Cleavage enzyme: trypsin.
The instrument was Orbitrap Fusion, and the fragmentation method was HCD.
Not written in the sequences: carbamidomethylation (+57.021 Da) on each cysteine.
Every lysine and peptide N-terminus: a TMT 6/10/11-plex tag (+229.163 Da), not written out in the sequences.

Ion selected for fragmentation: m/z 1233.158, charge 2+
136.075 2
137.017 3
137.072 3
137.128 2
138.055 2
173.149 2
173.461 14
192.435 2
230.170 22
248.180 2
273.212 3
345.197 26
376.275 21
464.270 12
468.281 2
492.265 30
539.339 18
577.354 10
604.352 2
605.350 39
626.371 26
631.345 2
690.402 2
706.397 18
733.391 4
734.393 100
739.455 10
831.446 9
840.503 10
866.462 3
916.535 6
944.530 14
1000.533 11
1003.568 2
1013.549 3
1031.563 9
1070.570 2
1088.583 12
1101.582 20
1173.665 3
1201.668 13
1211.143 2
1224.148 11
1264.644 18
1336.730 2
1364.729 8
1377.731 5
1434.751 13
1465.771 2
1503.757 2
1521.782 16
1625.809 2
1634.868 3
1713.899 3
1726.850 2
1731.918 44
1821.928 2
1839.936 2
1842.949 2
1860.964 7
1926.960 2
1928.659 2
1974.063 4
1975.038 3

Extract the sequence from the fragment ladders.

The precursor at m/z 1233.158, charge 2+, has a neutral mass of 2464.301 Da.

From the C-terminus, the y series, with water plus one proton (19.018) as its origin:
y1 376.275: +357.257 = K(+229.16)
y2 539.339: +163.064 = Y
y3 626.371: +87.032 = S
y4 739.455: +113.084 = L/I
y5 840.503: +101.048 = T
y6 1000.533: +160.030 = C(+57.02)
y7 1101.582: +101.049 = T
y8 1264.644: +163.062 = Y
y9 1377.731: +113.087 = L/I
y10 1434.751: +57.020 = G
y11 1521.782: +87.031 = S
y12 1634.868: +113.086 = L/I
y13 1731.918: +97.050 = P
y14 1860.964: +129.046 = E
y15 1974.063: +113.099 = L/I
Interval from the last y ion to the full peptide (MH+): 491.25 = possibly D + F, or M + M, after taking off the terminal +229.16 (order not shown)

From a start of one proton (1.007), the b ions read from the N-terminal end:
b1 345.197: +344.190 = D with the terminal +229.16
b2 492.265: +147.068 = F
b3 605.350: +113.085 = L/I
b4 734.393: +129.043 = E
b5 831.446: +97.053 = P
b6 944.530: +113.084 = L/I
b7 1031.563: +87.033 = S
b8 1088.583: +57.020 = G
b9 1201.668: +113.085 = L/I
b10 1364.729: +163.061 = Y
b11 1465.771: +101.042 = T
b12 1625.809: +160.038 = C(+57.02)
b13 1726.850: +101.041 = T
b14 1839.936: +113.086 = L/I
b15 1926.960: +87.024 = S
Remaining mass between the last b ion and MH+ - H2O: 520.34 = possibly K(+229.16) + Y (order not shown)

matched_peptide = DFLEPLSGLYTCTLSYK; calculated_mass = 2464.297 Da. The steps do not tell L from I, so the letters chosen there are not shown by the ladders.

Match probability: 99%
Fragment ions: 136.075 (immonium Y), 230.170 (cleaved tag), 345.197 (b1), 376.275 (y1), 464.270 (a2), 468.281 (internal-PLSGL), 492.265 (b2), 539.339 (y2), 577.354 (a3), 605.350 (b3), 626.371 (y3), 631.345 (internal-PLSGLY), 706.397 (a4), 734.393 (b4), 739.455 (y4), 831.446 (b5), 840.503 (y5), 866.462 (y13 2+), 916.535 (a6), 944.530 (b6), 1000.533 (y6), 1003.568 (a7), 1013.549 (b7-H2O), 1031.563 (b7), 1070.570 (b8-H2O), 1088.583 (b8), 1101.582 (y7), 1173.665 (a9), 1201.668 (b9), 1224.148 (parent-H2O 2+), 1264.644 (y8), 1336.730 (a10), 1364.729 (b10), 1377.731 (y9), 1434.751 (y10), 1465.771 (b11), 1521.782 (y11), 1625.809 (b12), 1634.868 (y12), 1713.899 (y13-H2O), 1726.850 (b13), 1731.918 (y13), 1821.928 (b14-H2O), 1839.936 (b14), 1842.949 (y14-H2O), 1860.964 (y14), 1926.960 (b15), 1974.063 (y15)